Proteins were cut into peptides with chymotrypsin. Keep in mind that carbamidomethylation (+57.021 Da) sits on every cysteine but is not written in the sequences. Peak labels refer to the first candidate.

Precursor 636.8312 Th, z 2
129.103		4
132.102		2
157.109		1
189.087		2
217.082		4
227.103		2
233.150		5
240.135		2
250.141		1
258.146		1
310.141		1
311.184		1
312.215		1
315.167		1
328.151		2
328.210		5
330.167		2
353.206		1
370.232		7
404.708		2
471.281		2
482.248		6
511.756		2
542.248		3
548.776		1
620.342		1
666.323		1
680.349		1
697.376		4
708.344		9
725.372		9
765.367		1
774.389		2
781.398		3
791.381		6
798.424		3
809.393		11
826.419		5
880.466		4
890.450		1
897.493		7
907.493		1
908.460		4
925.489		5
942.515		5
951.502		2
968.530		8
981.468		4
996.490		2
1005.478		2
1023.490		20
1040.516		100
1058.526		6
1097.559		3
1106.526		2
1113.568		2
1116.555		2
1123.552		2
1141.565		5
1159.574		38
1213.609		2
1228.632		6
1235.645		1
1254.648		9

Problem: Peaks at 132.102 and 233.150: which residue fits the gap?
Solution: Peak-to-peak difference 101.048; matches threonine (T), residue mass 101.048.

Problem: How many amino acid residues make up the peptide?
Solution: 11 residues in total.

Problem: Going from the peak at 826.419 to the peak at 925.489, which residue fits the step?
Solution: The distance between the peaks is 99.070, which fits the residue mass of valine (V), 99.068.

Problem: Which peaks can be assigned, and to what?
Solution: 132.102 is y1 +L | 233.150 is y2 +T | 774.389 is y7 | 1116.555 is y10 +GRE | 370.232 is b3 +RGR | 725.372 is b6 +EPE | 826.419 is b7 +T | 925.489 is b8 +V | 1040.516 is b9 +D | 1141.565 is b10 +T | 330.167 is y3-H2O | 353.206 is b3-NH3 | 482.248 is b4-NH3 | 708.344 is b6-NH3 | 809.393 is b7-NH3 | 404.708 is b7-H2O²⁺ | 908.460 is b8-NH3 | 1023.490 is b9-NH3 | 511.756 is b9-H2O²⁺ | 1123.552 is b10-H2O | 697.376 is a6 | 798.424 is a7 | 897.493 is a8 | 1113.568 is a10 | 189.087 is DT-CO internal | 217.082 is DT internal | 227.103 is EP internal | 310.141 is PET-H2O internal | 328.151 is PET internal | 542.248 is PETVD internal

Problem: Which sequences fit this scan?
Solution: RGREPETVDTL - near certain

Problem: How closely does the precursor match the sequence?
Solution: Theory gives m/z 636.8308; the error is then +0.7 ppm.

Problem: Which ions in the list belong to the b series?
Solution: b3, b6, b7, b8, b9 and b10.

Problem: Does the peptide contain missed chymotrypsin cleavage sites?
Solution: No missed cleavages.